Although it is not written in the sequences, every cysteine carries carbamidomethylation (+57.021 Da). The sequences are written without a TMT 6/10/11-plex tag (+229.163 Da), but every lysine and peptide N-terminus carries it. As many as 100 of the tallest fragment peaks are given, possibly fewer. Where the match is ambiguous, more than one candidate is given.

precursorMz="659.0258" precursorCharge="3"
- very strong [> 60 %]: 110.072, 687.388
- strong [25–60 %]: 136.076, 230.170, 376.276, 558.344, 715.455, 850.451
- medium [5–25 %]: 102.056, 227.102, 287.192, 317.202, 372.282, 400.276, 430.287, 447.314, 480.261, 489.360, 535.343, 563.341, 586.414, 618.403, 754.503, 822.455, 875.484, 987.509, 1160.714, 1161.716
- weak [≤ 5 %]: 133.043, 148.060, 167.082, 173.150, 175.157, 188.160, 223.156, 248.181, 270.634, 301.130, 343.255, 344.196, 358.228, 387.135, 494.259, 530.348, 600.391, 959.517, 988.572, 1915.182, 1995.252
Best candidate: SLQEYHICPELK
Confidence: 99%
Formula: C83[13C]8H145N19[15N]2O25S | Mass error: -4.8 ppm | Share of listed intensity explained: 78% | Bonds covered: 11 of 11 | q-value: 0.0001 | Organism: Danio rerio | Residues whose order the peaks leave open: none
Peak assignments: 376.28 y1; 489.36 y2; 618.40 y3; 715.46 y4; 358.23 y4++; 875.48 y5; 988.57 y6; 317.20 b1; 430.29 b2; 558.34 b3; 687.39 b4; 850.45 b5; 987.51 b6; 494.26 b6++; 600.39 y3-H2O; 530.35 a3; 822.46 a5; 959.52 a6; 227.10 PE internal; 301.13 YH internal; 387.14 CPE internal; 102.06 immonium E; 110.07 immonium H; 133.04 immonium C(cam); 136.08 immonium Y; 230.17 tag ion

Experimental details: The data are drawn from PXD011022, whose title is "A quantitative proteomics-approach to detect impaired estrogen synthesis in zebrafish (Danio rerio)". Biological source: Danio rerio. Sample conditions: material: liver; time: 21 days exposure. enzyme=trypsin. Analysis was carried out on Q Exactive.